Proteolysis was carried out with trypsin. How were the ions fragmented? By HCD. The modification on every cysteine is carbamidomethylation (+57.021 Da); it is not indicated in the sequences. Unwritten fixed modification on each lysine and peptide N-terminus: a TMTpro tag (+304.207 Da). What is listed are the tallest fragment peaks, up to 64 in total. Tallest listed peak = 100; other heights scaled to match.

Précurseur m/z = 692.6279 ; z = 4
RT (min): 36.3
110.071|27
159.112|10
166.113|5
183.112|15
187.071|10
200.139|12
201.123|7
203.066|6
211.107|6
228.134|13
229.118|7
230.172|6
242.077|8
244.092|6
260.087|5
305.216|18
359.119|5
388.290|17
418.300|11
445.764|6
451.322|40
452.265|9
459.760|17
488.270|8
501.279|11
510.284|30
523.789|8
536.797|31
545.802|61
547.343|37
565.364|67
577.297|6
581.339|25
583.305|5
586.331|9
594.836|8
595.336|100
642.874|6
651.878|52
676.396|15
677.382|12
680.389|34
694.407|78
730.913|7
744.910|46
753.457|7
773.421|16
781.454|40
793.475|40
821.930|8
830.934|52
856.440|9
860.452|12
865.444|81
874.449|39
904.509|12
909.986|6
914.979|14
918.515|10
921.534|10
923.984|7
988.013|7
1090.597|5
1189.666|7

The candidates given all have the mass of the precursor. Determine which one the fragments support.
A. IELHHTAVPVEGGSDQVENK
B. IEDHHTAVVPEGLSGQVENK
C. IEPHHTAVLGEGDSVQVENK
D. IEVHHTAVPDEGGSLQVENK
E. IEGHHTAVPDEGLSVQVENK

Candidate C, IEPHHTAVLGEGDSVQVENK. Matched b and y ions by option: 10 for A, 9 for B, 24 for C, 9 for D and 12 for E.

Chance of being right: 99%
Peaks accounted for:
451.32 → y1
565.36 → y2
694.41 → y3
793.48 → y4
921.53 → y5
418.30 → b1
547.34 → b2
781.45 → b4
918.52 → b5
459.76 → b5++
510.28 → b6++
1090.60 → b7
545.80 → b7++
1189.67 → b8
595.34 → b8++
651.88 → b9++
680.39 → b10++
744.91 → b11++
773.42 → b12++
830.93 → b13++
874.45 → b14++
583.31 → b14+++
923.98 → b15++
988.01 → b16++
676.40 → y3-H2O
677.38 → y3-NH3
904.51 → y5-NH3
452.27 → y5-H2O++
501.28 → b6-H2O++
536.80 → b7-H2O++
586.33 → b8-H2O++
642.87 → b9-H2O++
821.93 → b13-H2O++
865.44 → b14-H2O++
914.98 → b15-H2O++
753.46 → a4
187.07 → internal GE
200.14 → internal VQ-CO
201.12 → internal VE-CO
203.07 → internal DS
211.11 → internal VE-H2O
228.13 → internal VQ
229.12 → internal VE
242.08 → internal GDS-H2O
244.09 → internal EN
260.09 → internal GDS
359.12 → internal GEGD
110.07 → immonium H
305.22 → intact tag